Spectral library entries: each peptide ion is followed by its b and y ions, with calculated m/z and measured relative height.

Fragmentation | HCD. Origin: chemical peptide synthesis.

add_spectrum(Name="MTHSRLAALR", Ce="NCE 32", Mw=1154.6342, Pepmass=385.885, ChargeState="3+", mass_to_charge=[175.119, 233.095, 288.203, 307.147, 350.235, 359.240, 363.689, 370.154, 393.751, 430.277, 462.280, 512.804, 543.361], ab=[52.1, 5.4, 5.2, 2.3, 6.0, 11.3, 1.0, 0.8, 87.6, 15.3, 94.3, 100.0, 17.0], annotation=["y(1)", "b(2)", "y(2)", "b(5)^2", "y(6)^2", "y(3)", "b(6)^2", "b(3)", "y(7)^2", "y(4)", "y(8)^2", "y(9)^2", "y(5)"])

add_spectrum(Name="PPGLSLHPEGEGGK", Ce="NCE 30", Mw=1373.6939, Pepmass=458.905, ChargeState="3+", mass_to_charge=[131.081, 147.113, 195.113, 204.134, 252.134, 261.156, 337.161, 351.700, 365.218, 390.198, 400.227, 405.691, 447.220, 452.250, 462.233, 464.748, 493.259, 505.749, 557.780, 562.291, 565.334, 576.262, 586.291, 590.801, 614.801, 639.328, 673.315, 702.393, 810.374, 923.458, 1010.490, 1180.596], ab=[0.4, 8.5, 2.9, 2.9, 1.1, 12.9, 75.6, 22.2, 4.3, 3.3, 0.7, 6.1, 15.4, 4.1, 2.3, 4.5, 2.6, 6.0, 6.8, 8.0, 20.6, 8.6, 4.0, 26.3, 7.6, 100.0, 59.0, 20.5, 7.3, 1.8, 2.7, 0.9], annotation=["y(3)^2", "y(1)", "b(2)", "y(2)", "b(3)", "y(3)", "y(7)^2", "b(7)^2", "b(4)", "y(4)", "b(8)^2", "y(8)^2", "y(5)", "b(5)", "y(9)^2", "b(9)^2", "b(10)^2", "y(10)^2", "b(11)^2", "y(11)^2", "b(6)", "y(6)", "b(12)^2", "y(12)^2", "b(13)^2", "y(13)^2", "y(7)", "b(7)", "y(8)", "y(9)", "y(10)", "y(12)"])

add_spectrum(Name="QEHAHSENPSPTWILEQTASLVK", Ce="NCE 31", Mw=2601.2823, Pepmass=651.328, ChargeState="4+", mass_to_charge=[147.113, 246.181, 258.108, 359.265, 373.724, 446.297, 494.787, 501.220, 517.334, 618.382, 658.287, 746.441, 751.326, 786.377, 807.868, 864.410, 875.483, 988.567], ab=[20.6, 9.9, 6.0, 5.5, 5.3, 15.6, 7.8, 4.7, 17.8, 31.4, 40.3, 48.5, 100.0, 7.5, 46.5, 14.5, 51.3, 39.1], annotation=["y(1)", "y(2)", "b(2)", "y(3)", "y(7)^2", "y(4)", "y(9)^2", "b(13)^3", "y(5)", "y(6)", "b(12)^2", "y(7)", "b(13)^2", "b(21)^3", "b(14)^2", "b(15)^2", "y(8)", "y(9)"])

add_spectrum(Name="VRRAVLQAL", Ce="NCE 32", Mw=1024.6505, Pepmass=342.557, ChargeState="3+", mass_to_charge=[132.102, 203.139, 206.643, 242.161, 256.177, 291.695, 348.237, 412.267, 447.785, 463.798, 483.315, 582.383, 695.468, 823.526], ab=[39.4, 8.4, 8.3, 8.4, 1.4, 30.5, 41.6, 100.0, 3.9, 3.6, 2.0, 5.3, 10.5, 5.9], annotation=["y(1)", "y(2)", "b(3)^2", "b(4)^2", "b(2)", "b(5)^2", "b(6)^2", "b(7)^2", "b(8)^2", "y(8)^2", "b(4)", "b(5)", "b(6)", "b(7)"])

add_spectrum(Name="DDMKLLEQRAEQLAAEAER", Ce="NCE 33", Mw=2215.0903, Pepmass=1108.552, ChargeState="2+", mass_to_charge=[175.119, 231.061, 304.162, 362.102, 375.199, 490.197, 504.241, 575.278, 603.281, 646.315, 686.352, 716.365, 750.874, 759.400, 807.416, 845.407, 856.935, 863.958, 887.458, 921.457, 928.005, 993.525, 1016.501, 1051.039, 1087.538, 1129.567, 1329.647], ab=[54.3, 2.9, 3.1, 3.3, 33.0, 5.3, 4.5, 8.4, 10.6, 5.9, 32.0, 5.4, 3.8, 5.5, 4.6, 3.7, 5.2, 3.2, 15.1, 5.7, 3.4, 100.0, 5.4, 58.0, 18.4, 4.4, 4.1], annotation=["y(1)", "b(2)", "y(2)", "b(3)", "y(3)", "b(4)", "y(4)", "y(5)", "b(5)", "y(6)", "y(12)^2", "b(6)", "y(13)^2", "y(7)", "y(14)^2", "b(7)", "b(15)^2", "y(15)^2", "y(8)", "b(16)^2", "y(16)^2", "y(17)^2", "y(9)", "y(18)^2", "y(10)", "b(9)", "b(11)"])

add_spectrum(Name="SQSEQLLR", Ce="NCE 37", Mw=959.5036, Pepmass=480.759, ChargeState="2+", mass_to_charge=[175.119, 216.098, 288.203, 303.130, 401.287, 529.346, 658.388, 745.420, 873.479], ab=[25.8, 26.0, 12.4, 2.8, 12.7, 24.9, 18.0, 100.0, 0.6], annotation=["y(1)", "b(2)", "y(2)", "b(3)", "y(3)", "y(4)", "y(5)", "y(6)", "y(7)"])